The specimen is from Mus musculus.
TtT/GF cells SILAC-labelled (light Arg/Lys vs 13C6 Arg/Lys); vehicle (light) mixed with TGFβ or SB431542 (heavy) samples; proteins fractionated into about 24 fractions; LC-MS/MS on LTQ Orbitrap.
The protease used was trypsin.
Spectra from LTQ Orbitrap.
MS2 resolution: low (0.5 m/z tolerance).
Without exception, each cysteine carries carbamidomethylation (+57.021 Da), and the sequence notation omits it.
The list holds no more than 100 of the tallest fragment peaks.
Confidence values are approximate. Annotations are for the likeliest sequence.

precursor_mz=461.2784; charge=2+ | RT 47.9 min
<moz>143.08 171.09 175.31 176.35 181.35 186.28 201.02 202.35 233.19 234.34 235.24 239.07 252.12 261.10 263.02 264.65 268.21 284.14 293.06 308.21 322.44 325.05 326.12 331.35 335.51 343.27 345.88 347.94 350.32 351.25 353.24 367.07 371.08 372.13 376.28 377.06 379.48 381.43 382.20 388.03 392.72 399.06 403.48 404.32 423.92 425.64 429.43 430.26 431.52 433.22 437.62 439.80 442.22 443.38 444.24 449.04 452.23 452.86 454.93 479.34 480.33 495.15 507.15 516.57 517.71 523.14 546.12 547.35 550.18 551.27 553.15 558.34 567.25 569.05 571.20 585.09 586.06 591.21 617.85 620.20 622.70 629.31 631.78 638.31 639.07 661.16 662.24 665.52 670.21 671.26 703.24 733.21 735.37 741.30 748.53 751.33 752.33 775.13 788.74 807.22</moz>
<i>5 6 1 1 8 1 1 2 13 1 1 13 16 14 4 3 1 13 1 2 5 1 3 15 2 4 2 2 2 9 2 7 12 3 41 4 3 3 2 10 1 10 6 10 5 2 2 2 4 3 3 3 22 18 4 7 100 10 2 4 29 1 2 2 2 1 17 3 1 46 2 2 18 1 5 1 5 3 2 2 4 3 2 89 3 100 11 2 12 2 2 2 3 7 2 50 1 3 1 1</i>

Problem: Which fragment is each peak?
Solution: a2 143.08; b2 171.09; y2 252.12; b3 284.14; y3 351.25; b4 371.08; b4 isotope 372.13; y7²⁺ 376.28; b5 442.22; parent-H2O²⁺ 452.23; y4 480.33; y5 551.27; b6-H2O 553.15; b6 571.20; y6-H2O 620.20; y6 638.31; b7 670.21; b7 isotope 671.26; b8 741.30; y7 751.33; y7 isotope 752.33

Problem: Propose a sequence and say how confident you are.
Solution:
1. GLLSAEVAR(+6.02)	almost certain, 99%